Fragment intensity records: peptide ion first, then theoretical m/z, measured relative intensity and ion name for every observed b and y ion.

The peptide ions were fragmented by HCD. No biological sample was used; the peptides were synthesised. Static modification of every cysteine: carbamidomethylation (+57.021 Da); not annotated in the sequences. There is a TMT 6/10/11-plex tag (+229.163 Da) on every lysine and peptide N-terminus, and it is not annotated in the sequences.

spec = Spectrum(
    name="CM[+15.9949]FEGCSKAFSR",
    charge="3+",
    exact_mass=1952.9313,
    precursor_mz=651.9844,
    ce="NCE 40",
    ms2={175.12: (100, "y1"), 262.15: (19, "y2"), 390.20: (90, "b1"), 409.22: (16, "y3"), 419.26: (14, "y5^2"), 462.78: (15, "y6^2"), 480.26: (28, "y4"), 537.24: (21, "b2"), 542.79: (8, "y7^2"), 571.30: (78, "y8^2"), 635.82: (16, "y9^2"), 684.30: (12, "b3"), 709.36: (35, "y10^2"), 773.37: (9, "b9^2"), 837.51: (4, "y5"), 846.90: (3, "b10^2"), 870.37: (4, "b5"), 924.55: (12, "y6"), 1084.58: (6, "y7"), 1141.60: (27, "y8"), 1270.64: (14, "y9"), 1417.71: (12, "y10"), 1474.69: (3, "b8")}
)

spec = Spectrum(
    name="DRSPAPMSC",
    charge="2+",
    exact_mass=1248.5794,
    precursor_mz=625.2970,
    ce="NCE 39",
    ms2={179.05: (100, "y1"), 266.08: (83, "y2"), 343.20: (5, "b4^2"), 345.20: (43, "b1"), 378.71: (39, "b5^2"), 397.12: (8, "y3"), 427.24: (94, "b6^2"), 492.76: (41, "b7^2"), 494.17: (43, "y4"), 501.30: (13, "b2"), 536.28: (19, "b8^2"), 565.21: (4, "y5"), 588.33: (4, "b3"), 662.26: (4, "y6"), 756.42: (30, "b5"), 905.40: (14, "y8"), 984.51: (7, "b7")}
)

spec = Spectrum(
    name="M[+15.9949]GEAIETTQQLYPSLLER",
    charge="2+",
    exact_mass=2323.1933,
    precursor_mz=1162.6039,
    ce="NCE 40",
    ms2={175.12: (100, "y1"), 304.16: (12, "y2"), 377.21: (13, "b1"), 417.25: (16, "y3"), 530.33: (13, "y4"), 563.27: (13, "b3"), 617.36: (9, "y5"), 634.31: (22, "b4"), 714.41: (82, "y6"), 747.39: (13, "b5"), 876.43: (12, "b6"), 877.48: (39, "y7"), 977.48: (7, "b7"), 990.56: (22, "y8"), 1118.62: (18, "y9"), 1246.68: (27, "y10"), 1347.73: (28, "y11"), 1448.77: (32, "y12"), 1577.82: (24, "y13"), 1690.90: (10, "y14"), 1761.94: (13, "y15"), 1948.00: (12, "y17")}
)

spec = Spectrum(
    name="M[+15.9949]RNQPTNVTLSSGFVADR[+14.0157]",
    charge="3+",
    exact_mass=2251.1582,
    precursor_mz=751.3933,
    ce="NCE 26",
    ms2={189.13: (100, "y1"), 324.18: (12, "b3^2"), 375.20: (9, "y3"), 388.21: (14, "b4^2"), 474.27: (8, "y4"), 487.26: (9, "b6^2"), 544.28: (32, "b7^2"), 593.81: (56, "b8^2"), 621.34: (9, "y5"), 644.34: (68, "b9^2"), 678.36: (21, "y6"), 700.88: (65, "b10^2"), 744.40: (32, "b11^2"), 765.39: (34, "y7"), 787.91: (23, "b12^2"), 816.42: (15, "b13^2"), 852.42: (56, "y8"), 889.96: (14, "b14^2"), 938.49: (11, "y17^2"), 939.49: (13, "b15^2"), 965.51: (23, "y9"), 1032.52: (62, "b17^2"), 1066.55: (41, "y10")}
)

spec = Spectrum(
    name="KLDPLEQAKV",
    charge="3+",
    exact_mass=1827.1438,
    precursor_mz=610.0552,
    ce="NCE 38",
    ms2={294.22: (2, "b1^2"), 350.76: (2, "b2^2"), 408.27: (100, "b3^2"), 456.80: (3, "b4^2"), 475.34: (4, "y2"), 513.34: (5, "b5^2"), 546.38: (5, "y3"), 577.86: (5, "b6^2"), 587.43: (1, "b1"), 641.89: (3, "b7^2"), 674.44: (4, "y4"), 677.41: (1, "b8^2"), 803.48: (4, "y5"), 815.54: (4, "b3"), 1013.62: (14, "y7")}
)

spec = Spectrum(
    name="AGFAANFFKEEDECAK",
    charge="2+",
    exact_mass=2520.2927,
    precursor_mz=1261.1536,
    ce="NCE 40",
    ms2={301.21: (48, "b1"), 358.23: (62, "b2"), 376.28: (81, "y1"), 447.31: (31, "y2"), 505.30: (100, "b3"), 576.33: (87, "b4"), 607.34: (37, "y3"), 647.37: (50, "b5"), 736.39: (67, "y4"), 761.41: (78, "b6"), 851.41: (21, "y5"), 893.46: (15, "b12^2"), 908.48: (41, "b7"), 957.99: (6, "b13^2"), 980.46: (23, "y6"), 1055.55: (21, "b8"), 1109.50: (22, "y7"), 1412.81: (10, "b9"), 1466.76: (9, "y8"), 1613.82: (7, "y9")}
)